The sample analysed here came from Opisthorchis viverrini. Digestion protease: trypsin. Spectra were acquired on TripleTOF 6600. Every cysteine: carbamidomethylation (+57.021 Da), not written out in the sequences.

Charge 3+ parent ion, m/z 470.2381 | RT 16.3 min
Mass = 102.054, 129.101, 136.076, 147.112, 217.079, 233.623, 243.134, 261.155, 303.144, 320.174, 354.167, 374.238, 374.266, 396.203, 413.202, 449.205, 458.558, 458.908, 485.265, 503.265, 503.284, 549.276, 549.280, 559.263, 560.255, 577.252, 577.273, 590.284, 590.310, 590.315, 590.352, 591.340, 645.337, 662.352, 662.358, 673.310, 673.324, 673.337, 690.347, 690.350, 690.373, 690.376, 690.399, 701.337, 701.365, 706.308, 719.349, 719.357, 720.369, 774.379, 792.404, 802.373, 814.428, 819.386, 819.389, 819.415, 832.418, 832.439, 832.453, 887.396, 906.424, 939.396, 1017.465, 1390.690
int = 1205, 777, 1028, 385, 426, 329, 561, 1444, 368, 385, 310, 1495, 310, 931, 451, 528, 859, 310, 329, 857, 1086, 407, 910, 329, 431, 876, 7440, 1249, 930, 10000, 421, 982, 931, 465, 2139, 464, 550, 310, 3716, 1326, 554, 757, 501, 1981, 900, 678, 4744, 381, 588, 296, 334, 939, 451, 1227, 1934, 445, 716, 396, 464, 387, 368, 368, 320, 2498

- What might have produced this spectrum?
  YREQLESEINK
Confidence in the match: confident

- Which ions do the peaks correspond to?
  147.112: y1
261.155: y2
374.238: y3
503.284: y4
590.315: y5
719.357: y6
832.439: y7
320.174: b2
577.273: b4
690.350: b5
819.389: b6
906.424: b7
129.101: y1-H2O
485.265: y4-H2O
701.337: y6-H2O
814.428: y7-H2O
303.144: b2-NH3
559.263: b4-H2O
560.255: b4-NH3
673.324: b5-NH3
802.373: b6-NH3
1017.465: b8-H2O
549.276: a4
662.358: a5
243.134: int(LE)
102.054: E immonium
136.076: Y immonium

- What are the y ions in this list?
  y1, y2, y3, y4, y5, y6 and y7.